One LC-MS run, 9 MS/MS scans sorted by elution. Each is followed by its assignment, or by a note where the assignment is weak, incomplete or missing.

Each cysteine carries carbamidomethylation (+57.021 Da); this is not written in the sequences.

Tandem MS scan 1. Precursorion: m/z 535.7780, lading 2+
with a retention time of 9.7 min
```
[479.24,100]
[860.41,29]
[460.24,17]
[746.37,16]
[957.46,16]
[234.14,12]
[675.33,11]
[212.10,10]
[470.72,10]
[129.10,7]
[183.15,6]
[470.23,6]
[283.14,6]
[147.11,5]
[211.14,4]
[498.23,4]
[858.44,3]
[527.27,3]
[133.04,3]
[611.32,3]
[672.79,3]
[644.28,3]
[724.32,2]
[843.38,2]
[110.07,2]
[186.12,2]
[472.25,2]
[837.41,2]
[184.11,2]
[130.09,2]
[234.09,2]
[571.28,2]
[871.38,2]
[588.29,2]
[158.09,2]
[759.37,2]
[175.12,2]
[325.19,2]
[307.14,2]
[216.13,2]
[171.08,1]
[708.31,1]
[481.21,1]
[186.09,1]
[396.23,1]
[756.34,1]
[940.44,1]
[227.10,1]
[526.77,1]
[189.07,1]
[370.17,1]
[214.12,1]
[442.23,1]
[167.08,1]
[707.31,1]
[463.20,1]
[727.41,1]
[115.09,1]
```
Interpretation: IPNASQPESK [0.99]
Mods: none; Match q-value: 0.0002; Protein's organism: Mus musculus
What each peak is:
```
[479.24,100] y9^2
[860.41,29] y8
[460.24,17] y4
[746.37,16] y7
[957.46,16] y9
[234.14,12] y2
[675.33,11] y6
[212.10,10] int. PN
[470.72,10] y9-17^2
[129.10,7] y1-18
[183.15,6] a2
[470.23,6] y9-18^2
[283.14,6] int. PNA
[147.11,5] y1
[211.14,4] b2
[498.23,4] int. PNASQ
[858.44,3] unassigned
[527.27,3] prec-17^2
[133.04,3] unassigned
[611.32,3] b6
[672.79,3] unassigned
[644.28,3] unassigned
[724.32,2] unassigned
[843.38,2] y8-17
[110.07,2] unassigned
[186.12,2] unassigned
[472.25,2] unassigned
[837.41,2] b8
[184.11,2] int. PN-28
[130.09,2] y1-17
[234.09,2] unassigned
[571.28,2] y5-17
[871.38,2] unassigned
[588.29,2] y5
[158.09,2] int. NA-28
[759.37,2] unassigned
[175.12,2] unassigned
[325.19,2] b3
[307.14,2] unassigned
[216.13,2] y2-18
[171.08,1] unassigned
[708.31,1] unassigned
[481.21,1] unassigned
[186.09,1] int. NA
[396.23,1] b4
[756.34,1] unassigned
[940.44,1] y9-17
[227.10,1] int. PE
[526.77,1] prec-18^2
[189.07,1] unassigned
[370.17,1] int. PNAS
[214.12,1] unassigned
[442.23,1] y4-18
[167.08,1] unassigned
[707.31,1] unassigned
[463.20,1] unassigned
[727.41,1] unassigned
[115.09,1] unassigned
```

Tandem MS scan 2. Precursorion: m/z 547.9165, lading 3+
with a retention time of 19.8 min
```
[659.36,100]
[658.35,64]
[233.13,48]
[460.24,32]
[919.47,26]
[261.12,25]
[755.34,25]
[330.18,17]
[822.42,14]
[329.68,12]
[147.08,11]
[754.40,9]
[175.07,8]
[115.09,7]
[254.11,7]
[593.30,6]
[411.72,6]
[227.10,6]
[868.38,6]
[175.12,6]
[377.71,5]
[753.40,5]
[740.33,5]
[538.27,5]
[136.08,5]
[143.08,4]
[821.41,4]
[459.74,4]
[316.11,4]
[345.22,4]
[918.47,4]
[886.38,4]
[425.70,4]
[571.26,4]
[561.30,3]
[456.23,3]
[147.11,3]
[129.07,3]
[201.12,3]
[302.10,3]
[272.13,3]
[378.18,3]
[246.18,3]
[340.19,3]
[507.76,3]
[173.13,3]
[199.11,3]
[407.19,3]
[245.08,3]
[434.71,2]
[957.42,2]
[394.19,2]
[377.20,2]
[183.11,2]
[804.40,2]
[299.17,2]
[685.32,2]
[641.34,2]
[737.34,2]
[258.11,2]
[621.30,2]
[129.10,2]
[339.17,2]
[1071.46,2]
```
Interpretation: AADEALNAMPSN(+0.98)GSHR [0.90]
Mods: deamidation on N12; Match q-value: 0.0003; Protein's organism: Mus musculus
What each peak is:
```
[659.36,100] unassigned
[658.35,64] unassigned
[233.13,48] unassigned
[460.24,32] unassigned
[919.47,26] unassigned
[261.12,25] unassigned
[755.34,25] y7
[330.18,17] unassigned
[822.42,14] unassigned
[329.68,12] unassigned
[147.08,11] unassigned
[754.40,9] unassigned
[175.07,8] unassigned
[115.09,7] a2
[254.11,7] unassigned
[593.30,6] unassigned
[411.72,6] unassigned
[227.10,6] unassigned
[868.38,6] y8-18
[175.12,6] y1
[377.71,5] unassigned
[753.40,5] unassigned
[740.33,5] unassigned
[538.27,5] unassigned
[136.08,5] unassigned
[143.08,4] b2
[821.41,4] unassigned
[459.74,4] unassigned
[316.11,4] unassigned
[345.22,4] unassigned
[918.47,4] unassigned
[886.38,4] y8
[425.70,4] unassigned
[571.26,4] b6
[561.30,3] unassigned
[456.23,3] y4
[147.11,3] unassigned
[129.07,3] unassigned
[201.12,3] unassigned
[302.10,3] unassigned
[272.13,3] unassigned
[378.18,3] y7^2
[246.18,3] unassigned
[340.19,3] unassigned
[507.76,3] unassigned
[173.13,3] unassigned
[199.11,3] unassigned
[407.19,3] unassigned
[245.08,3] unassigned
[434.71,2] unassigned
[957.42,2] y9
[394.19,2] unassigned
[377.20,2] unassigned
[183.11,2] unassigned
[804.40,2] unassigned
[299.17,2] unassigned
[685.32,2] b7
[641.34,2] unassigned
[737.34,2] y7-18
[258.11,2] b3
[621.30,2] unassigned
[129.10,2] unassigned
[339.17,2] unassigned
[1071.46,2] b11
```

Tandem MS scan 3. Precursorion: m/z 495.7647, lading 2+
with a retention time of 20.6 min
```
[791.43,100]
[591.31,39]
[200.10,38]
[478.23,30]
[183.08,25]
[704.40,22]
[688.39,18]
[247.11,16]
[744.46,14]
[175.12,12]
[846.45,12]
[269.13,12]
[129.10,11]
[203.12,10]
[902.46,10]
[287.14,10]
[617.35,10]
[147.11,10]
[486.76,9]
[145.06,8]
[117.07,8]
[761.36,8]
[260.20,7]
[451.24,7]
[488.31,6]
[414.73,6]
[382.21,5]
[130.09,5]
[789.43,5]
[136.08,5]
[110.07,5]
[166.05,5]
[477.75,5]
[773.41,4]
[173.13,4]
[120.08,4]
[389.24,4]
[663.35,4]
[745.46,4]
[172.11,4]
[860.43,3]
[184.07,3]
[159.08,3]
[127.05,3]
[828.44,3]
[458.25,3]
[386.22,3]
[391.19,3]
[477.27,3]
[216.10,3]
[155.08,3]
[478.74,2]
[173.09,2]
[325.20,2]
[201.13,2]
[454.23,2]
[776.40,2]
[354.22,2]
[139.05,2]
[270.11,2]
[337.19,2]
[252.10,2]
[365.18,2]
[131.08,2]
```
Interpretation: AQSLLSTDR [0.90]
Mods: none
What each peak is:
```
[791.43,100] y7
[591.31,39] y5
[200.10,38] b2
[478.23,30] y4
[183.08,25] b2-17
[704.40,22] y6
[688.39,18] unassigned
[247.11,16] unassigned
[744.46,14] unassigned
[175.12,12] y1
[846.45,12] unassigned
[269.13,12] b3-18
[129.10,11] unassigned
[203.12,10] unassigned
[902.46,10] y8-17
[287.14,10] b3
[617.35,10] unassigned
[147.11,10] unassigned
[486.76,9] prec-18^2
[145.06,8] unassigned
[117.07,8] unassigned
[761.36,8] unassigned
[260.20,7] unassigned
[451.24,7] y8-18^2
[488.31,6] unassigned
[414.73,6] unassigned
[382.21,5] b4-18
[130.09,5] unassigned
[789.43,5] unassigned
[136.08,5] unassigned
[110.07,5] unassigned
[166.05,5] unassigned
[477.75,5] unassigned
[773.41,4] y7-18
[173.13,4] int. SL-28
[120.08,4] unassigned
[389.24,4] unassigned
[663.35,4] unassigned
[745.46,4] unassigned
[172.11,4] a2
[860.43,3] unassigned
[184.07,3] unassigned
[159.08,3] unassigned
[127.05,3] unassigned
[828.44,3] unassigned
[458.25,3] unassigned
[386.22,3] unassigned
[391.19,3] y3
[477.27,3] unassigned
[216.10,3] int. QS
[155.08,3] unassigned
[478.74,2] unassigned
[173.09,2] unassigned
[325.20,2] unassigned
[201.13,2] int. SL
[454.23,2] unassigned
[776.40,2] unassigned
[354.22,2] unassigned
[139.05,2] unassigned
[270.11,2] b3-17
[337.19,2] unassigned
[252.10,2] unassigned
[365.18,2] unassigned
[131.08,2] unassigned
```

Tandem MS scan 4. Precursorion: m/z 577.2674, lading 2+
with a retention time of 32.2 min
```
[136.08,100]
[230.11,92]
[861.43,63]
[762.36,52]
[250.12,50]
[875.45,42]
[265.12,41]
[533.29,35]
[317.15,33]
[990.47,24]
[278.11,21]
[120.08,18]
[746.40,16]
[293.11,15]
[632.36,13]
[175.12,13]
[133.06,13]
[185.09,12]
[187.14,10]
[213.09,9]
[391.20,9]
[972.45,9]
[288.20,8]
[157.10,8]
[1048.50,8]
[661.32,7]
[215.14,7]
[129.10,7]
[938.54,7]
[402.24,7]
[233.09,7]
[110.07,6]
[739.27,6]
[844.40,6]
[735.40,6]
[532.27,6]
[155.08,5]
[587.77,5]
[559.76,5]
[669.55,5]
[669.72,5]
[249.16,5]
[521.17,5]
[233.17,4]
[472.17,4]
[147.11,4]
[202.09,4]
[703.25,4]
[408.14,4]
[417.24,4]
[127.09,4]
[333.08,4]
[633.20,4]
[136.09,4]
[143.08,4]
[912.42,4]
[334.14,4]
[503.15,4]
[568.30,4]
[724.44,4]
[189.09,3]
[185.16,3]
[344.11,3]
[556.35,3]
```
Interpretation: YEN(+0.98)NVMNIR [0.99]
Mods: deamidation on N3; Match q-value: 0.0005
What each peak is:
```
[136.08,100] Imm-Y
[230.11,92] unassigned
[861.43,63] y7
[762.36,52] unassigned
[250.12,50] unassigned
[875.45,42] unassigned
[265.12,41] a2
[533.29,35] y4
[317.15,33] unassigned
[990.47,24] y8
[278.11,21] unassigned
[120.08,18] unassigned
[746.40,16] y6
[293.11,15] b2
[632.36,13] y5
[175.12,13] y1
[133.06,13] unassigned
[185.09,12] unassigned
[187.14,10] unassigned
[213.09,9] unassigned
[391.20,9] unassigned
[972.45,9] y8-18
[288.20,8] y2
[157.10,8] unassigned
[1048.50,8] unassigned
[661.32,7] unassigned
[215.14,7] unassigned
[129.10,7] unassigned
[938.54,7] unassigned
[402.24,7] y3
[233.09,7] unassigned
[110.07,6] unassigned
[739.27,6] unassigned
[844.40,6] y7-17
[735.40,6] unassigned
[532.27,6] unassigned
[155.08,5] unassigned
[587.77,5] unassigned
[559.76,5] unassigned
[669.55,5] unassigned
[669.72,5] unassigned
[249.16,5] unassigned
[521.17,5] unassigned
[233.17,4] unassigned
[472.17,4] unassigned
[147.11,4] unassigned
[202.09,4] unassigned
[703.25,4] unassigned
[408.14,4] b3
[417.24,4] unassigned
[127.09,4] unassigned
[333.08,4] unassigned
[633.20,4] unassigned
[136.09,4] unassigned
[143.08,4] unassigned
[912.42,4] unassigned
[334.14,4] unassigned
[503.15,4] unassigned
[568.30,4] unassigned
[724.44,4] unassigned
[189.09,3] unassigned
[185.16,3] unassigned
[344.11,3] unassigned
[556.35,3] unassigned
```

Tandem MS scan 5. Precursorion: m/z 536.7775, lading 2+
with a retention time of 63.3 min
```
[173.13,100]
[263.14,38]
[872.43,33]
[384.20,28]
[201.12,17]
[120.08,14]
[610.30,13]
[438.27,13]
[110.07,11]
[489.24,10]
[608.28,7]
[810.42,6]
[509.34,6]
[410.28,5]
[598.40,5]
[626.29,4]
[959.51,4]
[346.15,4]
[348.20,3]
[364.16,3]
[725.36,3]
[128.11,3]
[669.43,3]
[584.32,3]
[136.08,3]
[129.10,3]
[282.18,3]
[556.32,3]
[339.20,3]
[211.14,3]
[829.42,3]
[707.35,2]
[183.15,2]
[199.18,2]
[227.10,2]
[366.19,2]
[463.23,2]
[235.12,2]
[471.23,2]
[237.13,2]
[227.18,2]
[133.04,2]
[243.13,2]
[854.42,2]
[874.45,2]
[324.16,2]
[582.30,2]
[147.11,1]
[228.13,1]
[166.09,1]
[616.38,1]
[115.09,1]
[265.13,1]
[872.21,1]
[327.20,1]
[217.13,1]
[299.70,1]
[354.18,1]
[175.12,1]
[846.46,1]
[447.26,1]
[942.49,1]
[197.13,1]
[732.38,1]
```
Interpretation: SIFVHPEPF [0.99]
Mods: none; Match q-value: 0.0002; Protein's organism: Mus musculus
What each peak is:
```
[173.13,100] a2
[263.14,38] y2
[872.43,33] y7
[384.20,28] int. FVH
[201.12,17] b2
[120.08,14] Imm-F
[610.30,13] unassigned
[438.27,13] unassigned
[110.07,11] Imm-H
[489.24,10] y4
[608.28,7] y5-18
[810.42,6] b7
[509.34,6] unassigned
[410.28,5] unassigned
[598.40,5] unassigned
[626.29,4] y5
[959.51,4] unassigned
[346.15,4] int. HPE-18
[348.20,3] b3
[364.16,3] int. HPE
[725.36,3] y6
[128.11,3] unassigned
[669.43,3] unassigned
[584.32,3] b5
[136.08,3] unassigned
[129.10,3] unassigned
[282.18,3] unassigned
[556.32,3] a5
[339.20,3] unassigned
[211.14,3] unassigned
[829.42,3] unassigned
[707.35,2] y6-18
[183.15,2] unassigned
[199.18,2] unassigned
[227.10,2] int. PE
[366.19,2] unassigned
[463.23,2] int. VHPE
[235.12,2] int. HP
[471.23,2] y4-18
[237.13,2] int. VH
[227.18,2] unassigned
[133.04,2] unassigned
[243.13,2] unassigned
[854.42,2] y7-18
[874.45,2] unassigned
[324.16,2] int. PEP
[582.30,2] unassigned
[147.11,1] unassigned
[228.13,1] unassigned
[166.09,1] y1
[616.38,1] unassigned
[115.09,1] unassigned
[265.13,1] unassigned
[872.21,1] unassigned
[327.20,1] unassigned
[217.13,1] unassigned
[299.70,1] unassigned
[354.18,1] y6-18^2
[175.12,1] unassigned
[846.46,1] unassigned
[447.26,1] b4
[942.49,1] unassigned
[197.13,1] unassigned
[732.38,1] unassigned
```

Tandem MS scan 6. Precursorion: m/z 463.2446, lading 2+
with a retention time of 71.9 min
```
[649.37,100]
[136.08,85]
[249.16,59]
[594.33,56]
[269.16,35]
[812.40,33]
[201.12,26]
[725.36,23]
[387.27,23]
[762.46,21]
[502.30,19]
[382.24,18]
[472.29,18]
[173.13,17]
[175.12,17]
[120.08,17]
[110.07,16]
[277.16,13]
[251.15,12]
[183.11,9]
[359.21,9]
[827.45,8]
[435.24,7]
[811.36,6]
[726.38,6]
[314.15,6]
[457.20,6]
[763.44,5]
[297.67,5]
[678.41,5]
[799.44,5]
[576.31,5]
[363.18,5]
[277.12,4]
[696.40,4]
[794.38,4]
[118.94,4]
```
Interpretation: ISMPDLHL [0.99]
Mods: none; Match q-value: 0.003; Protein's organism: Mus musculus
What each peak is:
```
[649.37,100] unassigned
[136.08,85] unassigned
[249.16,59] unassigned
[594.33,56] y5
[269.16,35] y2
[812.40,33] y7
[201.12,26] b2
[725.36,23] y6
[387.27,23] unassigned
[762.46,21] unassigned
[502.30,19] unassigned
[382.24,18] y3
[472.29,18] unassigned
[173.13,17] a2
[175.12,17] unassigned
[120.08,17] unassigned
[110.07,16] Imm-H
[277.16,13] unassigned
[251.15,12] y2-18
[183.11,9] b2-18
[359.21,9] unassigned
[827.45,8] unassigned
[435.24,7] unassigned
[811.36,6] unassigned
[726.38,6] unassigned
[314.15,6] b3-18
[457.20,6] unassigned
[763.44,5] unassigned
[297.67,5] y5^2
[678.41,5] unassigned
[799.44,5] unassigned
[576.31,5] y5-18
[363.18,5] y6^2
[277.12,4] unassigned
[696.40,4] unassigned
[794.38,4] b7
[118.94,4] unassigned
```

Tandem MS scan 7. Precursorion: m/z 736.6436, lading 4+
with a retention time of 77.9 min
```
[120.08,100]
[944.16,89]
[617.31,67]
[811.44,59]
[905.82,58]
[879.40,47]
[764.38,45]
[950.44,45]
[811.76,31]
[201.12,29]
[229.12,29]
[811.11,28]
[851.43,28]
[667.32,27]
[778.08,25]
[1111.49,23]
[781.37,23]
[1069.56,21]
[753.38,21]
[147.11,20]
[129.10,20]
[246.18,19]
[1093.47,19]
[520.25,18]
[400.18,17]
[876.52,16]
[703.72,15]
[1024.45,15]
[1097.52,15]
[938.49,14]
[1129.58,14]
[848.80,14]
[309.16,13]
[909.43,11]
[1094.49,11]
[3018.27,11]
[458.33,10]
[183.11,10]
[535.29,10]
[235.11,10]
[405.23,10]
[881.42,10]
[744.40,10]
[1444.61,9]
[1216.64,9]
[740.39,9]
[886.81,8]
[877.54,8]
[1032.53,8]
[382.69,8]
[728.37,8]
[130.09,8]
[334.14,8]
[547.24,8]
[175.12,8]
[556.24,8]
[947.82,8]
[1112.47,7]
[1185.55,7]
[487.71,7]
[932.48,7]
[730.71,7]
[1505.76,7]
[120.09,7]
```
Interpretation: IDGNLVIRPYTPVSSD(-18.01)DDKGFVDLVVK [0.20]; IDGNLVIRPYTPVS(-18.01)SDDDKGFVDLVVK [0.20]; IDGNLVIRPYTPVSS(-18.01)DDDKGFVDLVVK [0.20]; IDGNLVIRPYTPVSSDD(-18.01)DKGFVDLVVK [0.15]
These differ only in where the modification sits.
What each peak is for the first candidate:
```
[120.08,100] Imm-F
[944.16,89] y26^3
[617.31,67] unassigned
[811.44,59] unassigned
[905.82,58] y25^3
[879.40,47] unassigned
[764.38,45] unassigned
[950.44,45] unassigned
[811.76,31] unassigned
[201.12,29] a2
[229.12,29] b2
[811.11,28] y22^3
[851.43,28] y16^2
[667.32,27] unassigned
[778.08,25] y21^3
[1111.49,23] unassigned
[781.37,23] unassigned
[1069.56,21] unassigned
[753.38,21] y14^2
[147.11,20] y1
[129.10,20] y1-18
[246.18,19] y2
[1093.47,19] unassigned
[520.25,18] unassigned
[400.18,17] b4
[876.52,16] y8
[703.72,15] unassigned
[1024.45,15] unassigned
[1097.52,15] unassigned
[938.49,14] unassigned
[1129.58,14] unassigned
[848.80,14] y23^3
[309.16,13] unassigned
[909.43,11] unassigned
[1094.49,11] unassigned
[3018.27,11] unassigned
[458.33,10] y4
[183.11,10] unassigned
[535.29,10] unassigned
[235.11,10] unassigned
[405.23,10] unassigned
[881.42,10] unassigned
[744.40,10] unassigned
[1444.61,9] unassigned
[1216.64,9] unassigned
[740.39,9] y20^3
[886.81,8] y24^3
[877.54,8] unassigned
[1032.53,8] unassigned
[382.69,8] unassigned
[728.37,8] unassigned
[130.09,8] y1-17
[334.14,8] unassigned
[547.24,8] unassigned
[175.12,8] unassigned
[556.24,8] unassigned
[947.82,8] unassigned
[1112.47,7] unassigned
[1185.55,7] unassigned
[487.71,7] unassigned
[932.48,7] unassigned
[730.71,7] unassigned
[1505.76,7] y14
[120.09,7] unassigned
```

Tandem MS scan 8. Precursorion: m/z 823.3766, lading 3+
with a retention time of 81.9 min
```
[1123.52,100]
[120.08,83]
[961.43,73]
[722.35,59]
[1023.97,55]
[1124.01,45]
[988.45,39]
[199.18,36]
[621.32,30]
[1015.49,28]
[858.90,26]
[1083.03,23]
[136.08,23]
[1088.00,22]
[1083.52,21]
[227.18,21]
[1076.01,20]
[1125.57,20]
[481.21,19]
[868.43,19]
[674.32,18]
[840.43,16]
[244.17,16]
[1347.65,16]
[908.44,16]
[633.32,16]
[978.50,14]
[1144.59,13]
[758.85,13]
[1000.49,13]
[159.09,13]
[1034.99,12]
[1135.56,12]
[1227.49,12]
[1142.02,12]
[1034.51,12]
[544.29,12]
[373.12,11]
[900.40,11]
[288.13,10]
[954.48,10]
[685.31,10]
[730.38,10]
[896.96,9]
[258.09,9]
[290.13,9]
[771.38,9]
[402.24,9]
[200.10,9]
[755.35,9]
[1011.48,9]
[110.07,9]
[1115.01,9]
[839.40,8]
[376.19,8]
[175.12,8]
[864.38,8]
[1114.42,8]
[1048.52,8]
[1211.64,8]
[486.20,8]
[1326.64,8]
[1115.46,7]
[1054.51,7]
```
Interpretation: WMEACLGEDLPPTTELEEGLR and a sodium ion in place of a proton (+21.982 Da), position not fixed by the fragments [0.35]
What each peak is:
```
[1123.52,100] unassigned
[120.08,83] unassigned
[961.43,73] unassigned
[722.35,59] unassigned
[1023.97,55] unassigned
[1124.01,45] unassigned
[988.45,39] unassigned
[199.18,36] unassigned
[621.32,30] y11^2
[1015.49,28] unassigned
[858.90,26] unassigned
[1083.03,23] unassigned
[136.08,23] unassigned
[1088.00,22] unassigned
[1083.52,21] unassigned
[227.18,21] unassigned
[1076.01,20] y19^2
[1125.57,20] unassigned
[481.21,19] unassigned
[868.43,19] unassigned
[674.32,18] unassigned
[840.43,16] unassigned
[244.17,16] unassigned
[1347.65,16] unassigned
[908.44,16] unassigned
[633.32,16] unassigned
[978.50,14] unassigned
[1144.59,13] y10
[758.85,13] unassigned
[1000.49,13] unassigned
[159.09,13] Imm-W
[1034.99,12] unassigned
[1135.56,12] unassigned
[1227.49,12] b10
[1142.02,12] unassigned
[1034.51,12] unassigned
[544.29,12] unassigned
[373.12,11] unassigned
[900.40,11] unassigned
[288.13,10] unassigned
[954.48,10] unassigned
[685.31,10] unassigned
[730.38,10] unassigned
[896.96,9] unassigned
[258.09,9] unassigned
[290.13,9] a2
[771.38,9] unassigned
[402.24,9] unassigned
[200.10,9] unassigned
[755.35,9] unassigned
[1011.48,9] y18^2
[110.07,9] unassigned
[1115.01,9] unassigned
[839.40,8] y15^2
[376.19,8] unassigned
[175.12,8] y1
[864.38,8] unassigned
[1114.42,8] b9
[1048.52,8] unassigned
[1211.64,8] unassigned
[486.20,8] unassigned
[1326.64,8] unassigned
[1115.46,7] unassigned
[1054.51,7] unassigned
```

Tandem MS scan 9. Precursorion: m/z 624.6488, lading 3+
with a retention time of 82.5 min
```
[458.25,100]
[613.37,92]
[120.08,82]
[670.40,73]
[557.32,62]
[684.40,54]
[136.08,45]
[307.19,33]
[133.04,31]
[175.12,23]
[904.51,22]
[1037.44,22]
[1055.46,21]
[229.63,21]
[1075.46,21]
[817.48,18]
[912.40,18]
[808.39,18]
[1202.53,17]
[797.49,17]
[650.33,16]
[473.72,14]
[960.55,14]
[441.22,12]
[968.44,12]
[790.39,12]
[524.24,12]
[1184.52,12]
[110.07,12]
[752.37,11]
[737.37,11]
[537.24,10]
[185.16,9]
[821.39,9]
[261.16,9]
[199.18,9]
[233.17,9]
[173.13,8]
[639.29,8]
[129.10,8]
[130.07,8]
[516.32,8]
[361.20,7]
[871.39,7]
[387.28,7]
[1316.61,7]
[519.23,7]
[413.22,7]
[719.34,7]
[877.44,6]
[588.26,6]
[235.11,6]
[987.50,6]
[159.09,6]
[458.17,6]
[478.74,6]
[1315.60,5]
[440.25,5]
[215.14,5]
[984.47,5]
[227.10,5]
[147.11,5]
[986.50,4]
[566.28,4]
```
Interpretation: N(+0.98)GNLHISACSFLVPWR [0.98]
Mods: deamidation on N1; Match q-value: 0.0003; Protein's organism: Mus musculus
What each peak is:
```
[458.25,100] y3
[613.37,92] unassigned
[120.08,82] Imm-F
[670.40,73] y5
[557.32,62] y4
[684.40,54] unassigned
[136.08,45] unassigned
[307.19,33] unassigned
[133.04,31] Imm-C(cam)
[175.12,23] y1
[904.51,22] y7
[1037.44,22] b10-18
[1055.46,21] b10
[229.63,21] y3^2
[1075.46,21] unassigned
[817.48,18] y6
[912.40,18] unassigned
[808.39,18] b8
[1202.53,17] b11
[797.49,17] unassigned
[650.33,16] b6
[473.72,14] unassigned
[960.55,14] unassigned
[441.22,12] y3-17
[968.44,12] b9
[790.39,12] b8-18
[524.24,12] unassigned
[1184.52,12] b11-18
[110.07,12] Imm-H
[752.37,11] unassigned
[737.37,11] b7
[537.24,10] b5
[185.16,9] unassigned
[821.39,9] unassigned
[261.16,9] int. FL
[199.18,9] unassigned
[233.17,9] int. FL-28
[173.13,8] unassigned
[639.29,8] unassigned
[129.10,8] unassigned
[130.07,8] unassigned
[516.32,8] unassigned
[361.20,7] y2
[871.39,7] unassigned
[387.28,7] unassigned
[1316.61,7] b12 M+1
[519.23,7] b5-18
[413.22,7] unassigned
[719.34,7] b7-18
[877.44,6] unassigned
[588.26,6] unassigned
[235.11,6] int. SF
[987.50,6] unassigned
[159.09,6] Imm-W
[458.17,6] unassigned
[478.74,6] unassigned
[1315.60,5] b12
[440.25,5] unassigned
[215.14,5] unassigned
[984.47,5] unassigned
[227.10,5] unassigned
[147.11,5] unassigned
[986.50,4] unassigned
[566.28,4] unassigned
```

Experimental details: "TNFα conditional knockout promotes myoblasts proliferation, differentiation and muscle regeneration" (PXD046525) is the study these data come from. The sample derives from Mus musculus. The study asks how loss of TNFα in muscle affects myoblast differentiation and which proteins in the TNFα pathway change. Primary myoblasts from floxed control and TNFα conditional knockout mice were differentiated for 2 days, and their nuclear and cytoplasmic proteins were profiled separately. Conditions of this sample: material: primary myoblasts; genotype: floxed control (Tnf flox); time: 2 days differentiation; extract: cytoplasmic protein fraction. The proteins were cleaved with trypsin. MS/MS on Orbitrap Exploris 480, fragmentation by HCD.